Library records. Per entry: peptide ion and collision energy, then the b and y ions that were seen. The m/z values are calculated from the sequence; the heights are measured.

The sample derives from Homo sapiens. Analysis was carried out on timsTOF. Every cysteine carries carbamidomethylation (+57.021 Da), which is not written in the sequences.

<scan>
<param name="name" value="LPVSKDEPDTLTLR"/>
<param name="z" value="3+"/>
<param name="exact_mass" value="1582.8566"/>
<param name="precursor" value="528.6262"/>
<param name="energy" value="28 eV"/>
<mz>385.208 389.251 491.248 502.335 603.382 637.833 687.367 718.409 735.894 815.462 944.505 981.489 1059.532 1082.536 1187.627 1274.659</mz>
<height>26.7 75.8 36.5 43.7 41.1 100.0 35.2 46.6 39.8 38.1 21.2 27.1 18.2 26.7 58.9 23.3</height>
<ion>"b7²⁺" "y3" "b9²⁺" "y4" "y5" "y11²⁺" "y12²⁺" "y6" "y13²⁺" "y7" "y8" "b9" "y9" "b10" "y10" "y11"</ion>
</scan>

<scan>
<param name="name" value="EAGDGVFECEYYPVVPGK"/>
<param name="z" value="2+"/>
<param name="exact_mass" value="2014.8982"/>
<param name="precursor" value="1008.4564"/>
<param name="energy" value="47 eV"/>
<mz>301.187 400.255 529.225 596.377 676.294 759.440 1094.410 1211.577 1420.536</mz>
<height>44.3 38.5 45.9 100.0 27.9 61.5 24.6 55.8 35.3</height>
<ion>"y3" "y4" "b6" "y6" "b7" "y7" "b10" "y10" "b12"</ion>
</scan>

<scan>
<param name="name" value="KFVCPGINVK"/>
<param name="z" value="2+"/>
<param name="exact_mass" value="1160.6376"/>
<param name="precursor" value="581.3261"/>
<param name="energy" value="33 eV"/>
<mz>246.181 360.224 375.239 530.330 535.270 627.382 632.323 689.344 787.413 802.428 886.482 916.471 1033.550</mz>
<height>64.4 83.2 43.6 55.5 69.3 75.2 59.4 47.5 100.0 52.5 29.7 51.5 9.9</height>
<ion>"y2" "y3" "b3" "y5" "b4" "y6" "b5" "b6" "y7" "b7" "y8" "b8" "y9"</ion>
</scan>

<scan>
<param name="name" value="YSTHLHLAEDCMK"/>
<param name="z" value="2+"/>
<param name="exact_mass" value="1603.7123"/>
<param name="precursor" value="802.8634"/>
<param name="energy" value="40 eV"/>
<mz>438.184 489.209 553.211 602.293 739.352 753.291 852.436 866.375 923.473 1003.434 1052.516 1116.518</mz>
<height>100.0 72.5 72.5 97.1 76.8 91.3 94.2 89.8 53.6 42.0 58.0 75.3</height>
<ion>"y3" "b4" "y4" "b5" "b6" "y6" "b7" "y7" "b8" "y8" "b9" "y9"</ion>
</scan>

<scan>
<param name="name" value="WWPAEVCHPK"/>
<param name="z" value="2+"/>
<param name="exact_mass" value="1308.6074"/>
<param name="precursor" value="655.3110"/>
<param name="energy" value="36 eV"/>
<mz>381.224 541.255 541.256 840.403 937.456</mz>
<height>70.2 100.0 37.6 30.5 70.9</height>
<ion>"y3" "y4" "b4" "y7" "y8"</ion>
</scan>

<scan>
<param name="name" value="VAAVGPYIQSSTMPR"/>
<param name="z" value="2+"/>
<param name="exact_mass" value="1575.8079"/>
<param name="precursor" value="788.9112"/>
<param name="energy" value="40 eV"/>
<mz>242.150 272.172 504.260 591.292 678.324 806.383 899.499 919.467 1179.583 1236.604</mz>
<height>53.1 39.6 100.0 55.2 52.1 22.9 67.7 77.1 66.7 51.0</height>
<ion>"b3" "y2" "y4" "y5" "y6" "y7" "b9" "y8" "y10" "y11"</ion>
</scan>

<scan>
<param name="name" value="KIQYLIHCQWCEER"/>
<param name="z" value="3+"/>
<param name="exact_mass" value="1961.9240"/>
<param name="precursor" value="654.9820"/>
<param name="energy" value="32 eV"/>
<mz>370.245 433.204 448.771 528.787 533.308 534.205 593.235 602.735 646.392 659.277 715.819 759.476 779.314 797.350 830.392 861.380 896.535 907.373 917.922 1067.403 1204.462 1317.546 1430.630</mz>
<height>69.5 16.0 100.0 72.5 38.9 64.9 87.8 74.0 32.8 52.7 41.2 60.3 51.1 47.3 53.4 63.4 27.5 64.1 64.1 7.6 29.8 26.0 7.6</height>
<ion>"b3" "y3" "b7²⁺" "b8²⁺" "b4" "y7²⁺" "y4" "y8²⁺" "b5" "y9²⁺" "y10²⁺" "b6" "y5" "y11²⁺" "b12²⁺" "y12²⁺" "b7" "y6" "y13²⁺" "y7" "y8" "y9" "y10"</ion>
</scan>

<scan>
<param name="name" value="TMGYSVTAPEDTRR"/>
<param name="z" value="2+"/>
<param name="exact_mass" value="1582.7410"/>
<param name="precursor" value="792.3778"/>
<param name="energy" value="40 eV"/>
<mz>290.117 432.268 639.281 676.337 740.328 773.390 844.427 1044.543</mz>
<height>62.2 32.8 15.4 18.4 44.8 100.0 30.8 34.8</height>
<ion>"b3" "y3" "b6" "y5" "b7" "y6" "y7" "y9"</ion>
</scan>